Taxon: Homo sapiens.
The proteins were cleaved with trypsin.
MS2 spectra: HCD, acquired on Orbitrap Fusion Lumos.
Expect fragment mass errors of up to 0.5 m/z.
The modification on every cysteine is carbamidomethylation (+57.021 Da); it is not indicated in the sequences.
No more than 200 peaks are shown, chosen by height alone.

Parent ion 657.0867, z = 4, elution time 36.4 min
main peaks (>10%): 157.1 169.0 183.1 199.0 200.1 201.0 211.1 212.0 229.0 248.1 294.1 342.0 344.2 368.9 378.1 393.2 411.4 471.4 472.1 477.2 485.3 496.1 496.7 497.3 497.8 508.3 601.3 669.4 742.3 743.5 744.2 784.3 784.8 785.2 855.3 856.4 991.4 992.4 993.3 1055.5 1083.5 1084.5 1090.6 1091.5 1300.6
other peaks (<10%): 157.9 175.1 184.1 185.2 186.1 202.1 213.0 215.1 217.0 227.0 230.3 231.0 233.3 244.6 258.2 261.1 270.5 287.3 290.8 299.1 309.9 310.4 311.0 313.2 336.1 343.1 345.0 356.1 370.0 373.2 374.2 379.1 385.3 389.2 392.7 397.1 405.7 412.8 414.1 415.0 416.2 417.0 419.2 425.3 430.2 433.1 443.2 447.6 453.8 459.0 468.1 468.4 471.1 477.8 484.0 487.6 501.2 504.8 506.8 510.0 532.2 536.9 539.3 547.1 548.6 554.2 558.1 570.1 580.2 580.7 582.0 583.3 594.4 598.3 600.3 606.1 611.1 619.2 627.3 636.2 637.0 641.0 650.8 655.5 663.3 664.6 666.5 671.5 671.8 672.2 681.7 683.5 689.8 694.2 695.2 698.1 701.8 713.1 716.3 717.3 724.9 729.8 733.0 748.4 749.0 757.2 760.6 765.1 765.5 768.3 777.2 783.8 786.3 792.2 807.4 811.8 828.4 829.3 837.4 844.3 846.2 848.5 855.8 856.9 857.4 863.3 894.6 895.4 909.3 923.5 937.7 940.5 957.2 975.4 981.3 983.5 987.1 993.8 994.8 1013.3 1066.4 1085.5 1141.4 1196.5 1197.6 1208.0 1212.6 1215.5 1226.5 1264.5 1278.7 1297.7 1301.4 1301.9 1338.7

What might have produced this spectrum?
#1 LAARQEDAPMIEPLVPEEKMETK, 0.99

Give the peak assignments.
a2 (157.1) | b2 (185.2) | y2 (248.1) | b7^2 (392.7) | y12^3 or b9^2 (477.2) | y4 (508.3) | y11^2 (650.8) | b6 (669.4) | b7 (784.3) | b8 (855.3) | y8 (991.4) | y8 M+1 (992.4) | a10 (1055.5) | b10 (1083.5) | b10 M+1 (1084.5) | y9 (1090.6) | b11 (1196.5) | y11 (1300.6)